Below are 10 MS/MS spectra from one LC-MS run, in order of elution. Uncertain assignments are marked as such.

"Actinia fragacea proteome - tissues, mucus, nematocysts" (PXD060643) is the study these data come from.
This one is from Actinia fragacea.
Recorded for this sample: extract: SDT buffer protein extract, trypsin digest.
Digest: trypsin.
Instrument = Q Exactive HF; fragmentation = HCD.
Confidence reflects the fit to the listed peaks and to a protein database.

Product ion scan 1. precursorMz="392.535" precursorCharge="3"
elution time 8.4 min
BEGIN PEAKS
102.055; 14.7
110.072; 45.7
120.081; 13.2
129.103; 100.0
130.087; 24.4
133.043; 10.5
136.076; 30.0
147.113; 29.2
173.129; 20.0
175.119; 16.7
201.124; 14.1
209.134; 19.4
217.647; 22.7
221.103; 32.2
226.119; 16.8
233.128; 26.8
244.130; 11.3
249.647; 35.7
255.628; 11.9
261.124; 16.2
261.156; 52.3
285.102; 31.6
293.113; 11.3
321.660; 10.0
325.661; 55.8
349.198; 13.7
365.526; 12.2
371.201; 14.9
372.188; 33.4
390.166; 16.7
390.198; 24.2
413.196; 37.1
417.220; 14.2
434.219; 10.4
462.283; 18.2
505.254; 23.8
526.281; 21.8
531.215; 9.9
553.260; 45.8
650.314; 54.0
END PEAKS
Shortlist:
- M(+15.99)HKIPYENK - 0.99
Mods: oxidation on M1
Annotated peaks: immonium E at 102.06, immonium H at 110.07, y1-18 at 129.10, y1-17 at 130.09, immonium Y at 136.08, y1 at 147.11, b2-64 at 221.10, internal-PY-28 at 233.13, y2-17 at 244.13, internal-PY at 261.12, y2 at 261.16, b2 at 285.10, internal-YE at 293.11, y5(2+) at 325.66, b3-64 at 349.20, prec-64(3+) at 371.20, y3-18 at 372.19, internal-PYE at 390.17, y3 at 390.20, b3 at 413.20, b4-64 at 462.28, b4 at 526.28, y4 at 553.26, y5 at 650.31

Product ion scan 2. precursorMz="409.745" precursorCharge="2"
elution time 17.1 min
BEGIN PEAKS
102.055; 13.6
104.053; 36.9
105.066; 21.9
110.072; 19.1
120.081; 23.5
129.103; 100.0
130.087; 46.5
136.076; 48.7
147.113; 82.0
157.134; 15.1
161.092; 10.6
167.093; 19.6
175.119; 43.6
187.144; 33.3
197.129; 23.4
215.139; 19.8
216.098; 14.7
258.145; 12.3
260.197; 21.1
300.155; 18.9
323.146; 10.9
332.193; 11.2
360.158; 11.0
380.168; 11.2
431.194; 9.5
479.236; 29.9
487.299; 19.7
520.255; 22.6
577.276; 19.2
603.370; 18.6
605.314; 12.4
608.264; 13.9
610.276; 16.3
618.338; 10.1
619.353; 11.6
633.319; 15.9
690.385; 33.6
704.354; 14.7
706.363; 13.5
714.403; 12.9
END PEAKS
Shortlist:
- KALDMIK - 0.95
Mods: none
Annotated peaks: immonium M at 104.05, y1-18 at 129.10, y1-17 at 130.09, y1 at 147.11, y2 at 260.20, internal-ALD at 300.16, internal-LDM at 360.16, internal-ALDM at 431.19, y5 at 619.35, y6 at 690.39

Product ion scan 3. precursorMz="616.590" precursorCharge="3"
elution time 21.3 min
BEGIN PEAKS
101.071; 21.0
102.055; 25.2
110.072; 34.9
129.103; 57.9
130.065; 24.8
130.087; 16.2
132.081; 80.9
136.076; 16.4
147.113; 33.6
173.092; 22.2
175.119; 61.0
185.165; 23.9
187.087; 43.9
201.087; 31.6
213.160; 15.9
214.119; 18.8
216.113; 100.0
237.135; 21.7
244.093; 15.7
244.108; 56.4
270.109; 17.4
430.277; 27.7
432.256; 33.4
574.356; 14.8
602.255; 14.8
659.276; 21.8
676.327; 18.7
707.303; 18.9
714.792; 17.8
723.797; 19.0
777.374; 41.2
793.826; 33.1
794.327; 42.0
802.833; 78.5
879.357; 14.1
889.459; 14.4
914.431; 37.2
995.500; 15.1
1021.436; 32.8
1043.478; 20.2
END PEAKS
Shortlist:
- GWGTENC(+57.02)EHTEDASVR - 0.90
Mods: carbamidomethylation on C7
Annotated peaks: immonium E at 102.06, immonium H at 110.07, y1 at 175.12, a2 at 216.11, internal-EN at 244.09, b2 at 244.11, y4 at 432.26, y10(2+) at 602.26, y11(2+) at 659.28, y6 at 676.33, y12-18(2+) at 714.79, y12(2+) at 723.80, y7 at 777.37, y14-18(2+) at 793.83, y14-17(2+) at 794.33, y14(2+) at 802.83, y8 at 914.43, y9 at 1043.48

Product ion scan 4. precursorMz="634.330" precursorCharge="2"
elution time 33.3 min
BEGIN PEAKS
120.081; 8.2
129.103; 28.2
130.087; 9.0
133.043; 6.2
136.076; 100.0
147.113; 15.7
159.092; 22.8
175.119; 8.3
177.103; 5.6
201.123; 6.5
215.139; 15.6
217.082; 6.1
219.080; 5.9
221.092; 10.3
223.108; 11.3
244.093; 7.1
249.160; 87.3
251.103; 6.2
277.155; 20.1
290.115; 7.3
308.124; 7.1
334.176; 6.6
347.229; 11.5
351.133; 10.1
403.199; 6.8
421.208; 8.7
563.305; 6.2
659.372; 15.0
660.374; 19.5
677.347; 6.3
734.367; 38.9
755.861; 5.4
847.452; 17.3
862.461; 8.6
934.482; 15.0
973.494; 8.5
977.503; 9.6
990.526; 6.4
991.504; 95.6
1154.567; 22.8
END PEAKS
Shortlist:
- IYGSLGNTDSIK - 0.99
Mods: none
Annotated peaks: y1-18 at 129.10, y1-17 at 130.09, immonium Y at 136.08, y1 at 147.11, internal-SL at 201.12, internal-TD at 217.08, internal-YG at 221.09, a2 at 249.16, b2 at 277.16, internal-YGS-18 at 290.12, internal-YGS at 308.12, b3 at 334.18, y3 at 347.23, b4-18 at 403.20, b4 at 421.21, y5 at 563.31, y6 at 677.35, y7 at 734.37, y8 at 847.45, y9 at 934.48, y10-18 at 973.49, y10 at 991.50, y11 at 1154.57

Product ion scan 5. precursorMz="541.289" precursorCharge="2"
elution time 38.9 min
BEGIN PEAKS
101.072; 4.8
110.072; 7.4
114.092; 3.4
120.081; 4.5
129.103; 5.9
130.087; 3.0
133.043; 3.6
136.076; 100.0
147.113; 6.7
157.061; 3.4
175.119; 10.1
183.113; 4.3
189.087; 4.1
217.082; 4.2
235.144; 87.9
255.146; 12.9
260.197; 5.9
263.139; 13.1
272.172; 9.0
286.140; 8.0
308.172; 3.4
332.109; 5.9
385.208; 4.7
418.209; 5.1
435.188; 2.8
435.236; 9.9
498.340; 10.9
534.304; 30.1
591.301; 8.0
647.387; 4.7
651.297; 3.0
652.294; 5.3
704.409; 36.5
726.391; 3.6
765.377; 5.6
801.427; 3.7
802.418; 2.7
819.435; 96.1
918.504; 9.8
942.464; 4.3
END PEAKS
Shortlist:
- YVDGIVYPR - 0.99
Mods: none
Annotated peaks: immonium Y at 136.08, y1 at 175.12, a2 at 235.14, y2-17 at 255.15, b2 at 263.14, y2 at 272.17, internal-DGI at 286.14, internal-VDGI at 385.21, y3-17 at 418.21, b4 at 435.19, y3 at 435.24, y4 at 534.30, y5 at 647.39, y6 at 704.41, y7-18 at 801.43, y7 at 819.44, y8 at 918.50

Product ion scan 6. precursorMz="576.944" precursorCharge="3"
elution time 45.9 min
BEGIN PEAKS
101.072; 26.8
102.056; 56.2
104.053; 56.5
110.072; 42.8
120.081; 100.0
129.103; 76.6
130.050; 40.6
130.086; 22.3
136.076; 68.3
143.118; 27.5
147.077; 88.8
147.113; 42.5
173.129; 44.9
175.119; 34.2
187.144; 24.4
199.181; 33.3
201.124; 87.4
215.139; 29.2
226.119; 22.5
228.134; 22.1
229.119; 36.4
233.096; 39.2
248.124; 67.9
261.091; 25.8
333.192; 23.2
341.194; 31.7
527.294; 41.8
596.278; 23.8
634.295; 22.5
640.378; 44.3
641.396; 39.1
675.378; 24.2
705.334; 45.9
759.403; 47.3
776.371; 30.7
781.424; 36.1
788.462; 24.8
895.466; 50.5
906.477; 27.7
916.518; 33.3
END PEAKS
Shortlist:
- MEELDADDGLLSVHGK - 0.90
Mods: none
Annotated peaks: immonium E at 102.06, immonium M at 104.05, immonium H at 110.07, y1-18 at 129.10, y1-17 at 130.09, y1 at 147.11, a2 at 233.10, b2 at 261.09, y3 at 341.19, y5 at 527.29, y6 at 640.38

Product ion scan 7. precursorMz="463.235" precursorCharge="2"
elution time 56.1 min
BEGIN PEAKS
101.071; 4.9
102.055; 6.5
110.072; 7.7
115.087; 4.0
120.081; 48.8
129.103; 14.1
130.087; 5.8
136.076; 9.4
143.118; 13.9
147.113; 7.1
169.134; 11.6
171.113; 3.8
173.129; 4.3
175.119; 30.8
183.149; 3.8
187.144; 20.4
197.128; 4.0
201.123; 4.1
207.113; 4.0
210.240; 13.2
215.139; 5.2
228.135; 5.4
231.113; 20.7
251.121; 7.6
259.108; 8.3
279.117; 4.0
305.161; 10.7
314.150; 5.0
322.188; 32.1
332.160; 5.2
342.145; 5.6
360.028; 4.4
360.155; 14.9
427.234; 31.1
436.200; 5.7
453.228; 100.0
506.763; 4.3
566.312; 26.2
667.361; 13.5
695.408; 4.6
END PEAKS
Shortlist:
- NSGTIMFR - 0.98
Mods: none
Annotated peaks: immonium F at 120.08, y1 at 175.12, internal-TI-28 at 187.14, internal-TI-18 at 197.13, internal-TI at 215.14, internal-MF-28 at 251.12, internal-MF at 279.12, y2-17 at 305.16, y2 at 322.19, a4 at 332.16, b4-18 at 342.15, b4 at 360.16, y3-17 at 436.20, y3 at 453.23, y4 at 566.31, y5 at 667.36

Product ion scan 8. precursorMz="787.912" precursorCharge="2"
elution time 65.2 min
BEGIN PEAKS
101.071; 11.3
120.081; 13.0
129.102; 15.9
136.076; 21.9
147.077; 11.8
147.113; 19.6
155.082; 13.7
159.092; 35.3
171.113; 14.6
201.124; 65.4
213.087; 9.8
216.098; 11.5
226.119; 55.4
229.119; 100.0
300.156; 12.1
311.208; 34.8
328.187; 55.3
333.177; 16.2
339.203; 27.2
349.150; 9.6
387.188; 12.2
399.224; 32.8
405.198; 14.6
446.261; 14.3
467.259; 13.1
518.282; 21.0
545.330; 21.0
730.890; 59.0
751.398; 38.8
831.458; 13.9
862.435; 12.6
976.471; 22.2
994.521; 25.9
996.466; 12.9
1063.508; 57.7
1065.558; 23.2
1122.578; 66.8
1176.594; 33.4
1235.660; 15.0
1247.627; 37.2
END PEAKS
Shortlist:
- DLVALSNMNVIEEK - 0.99
Mods: none
Annotated peaks: y1-18 at 129.10, y1 at 147.11, internal-VA at 171.11, a2 at 201.12, b2 at 229.12, b3 at 328.19, y3-18 at 387.19, b4 at 399.22, y3 at 405.20, y4 at 518.28, y7 at 862.44, y8 at 976.47, y9 at 1063.51, y10 at 1176.59, y11 at 1247.63

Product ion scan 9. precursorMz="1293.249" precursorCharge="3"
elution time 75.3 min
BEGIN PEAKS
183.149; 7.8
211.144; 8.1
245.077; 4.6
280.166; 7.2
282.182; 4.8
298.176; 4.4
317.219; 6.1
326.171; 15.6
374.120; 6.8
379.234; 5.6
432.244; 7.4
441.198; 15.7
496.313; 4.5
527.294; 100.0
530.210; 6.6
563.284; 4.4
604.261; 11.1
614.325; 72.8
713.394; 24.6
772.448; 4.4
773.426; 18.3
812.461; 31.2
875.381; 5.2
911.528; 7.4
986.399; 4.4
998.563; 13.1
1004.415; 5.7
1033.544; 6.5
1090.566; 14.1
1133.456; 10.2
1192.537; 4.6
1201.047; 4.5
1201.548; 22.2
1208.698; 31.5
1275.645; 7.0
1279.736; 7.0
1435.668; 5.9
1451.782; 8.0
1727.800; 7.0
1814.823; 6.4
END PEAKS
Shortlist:
- GVDEEPFTEEPVEFVC(+57.02)DC(+57.02)SEAGDAPLSVVVSPPTGR - 0.90
Mods: carbamidomethylation on C16 and carbamidomethylation on C18
Annotated peaks: internal-PL-28 at 183.15, internal-PL at 211.14, internal-DE at 245.08, internal-PLS-18 at 280.17, internal-APL at 282.18, internal-PLS at 298.18, internal-EPV at 326.17, internal-DEE at 374.12, internal-PLSVV at 496.31, y5 at 527.29, b5 at 530.21, internal-PFTEE at 604.26, y6 at 614.33, y7 at 713.39, y8 at 812.46, b8 at 875.38, y9 at 911.53, y10 at 998.56, b9 at 1004.42, b10 at 1133.46, y23-18(2+) at 1201.55, y12 at 1208.70, y13 at 1279.74, y15 at 1451.78

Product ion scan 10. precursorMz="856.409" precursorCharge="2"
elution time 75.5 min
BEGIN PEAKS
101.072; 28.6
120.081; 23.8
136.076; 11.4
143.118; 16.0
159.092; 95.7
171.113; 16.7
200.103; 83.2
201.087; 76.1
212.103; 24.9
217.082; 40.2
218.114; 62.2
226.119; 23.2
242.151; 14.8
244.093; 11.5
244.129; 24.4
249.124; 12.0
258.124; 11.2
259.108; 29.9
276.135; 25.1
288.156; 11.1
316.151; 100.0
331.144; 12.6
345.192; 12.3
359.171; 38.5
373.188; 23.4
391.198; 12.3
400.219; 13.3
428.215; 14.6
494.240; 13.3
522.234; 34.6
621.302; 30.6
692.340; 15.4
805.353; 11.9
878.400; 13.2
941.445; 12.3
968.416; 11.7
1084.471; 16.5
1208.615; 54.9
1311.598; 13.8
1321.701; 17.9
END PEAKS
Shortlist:
- TLWNLDDVMSSFQR - 0.60
Annotated peaks: immonium Q at 101.07, immonium F at 120.08, immonium W at 159.09, y9 at 1084.47, y11 at 1311.60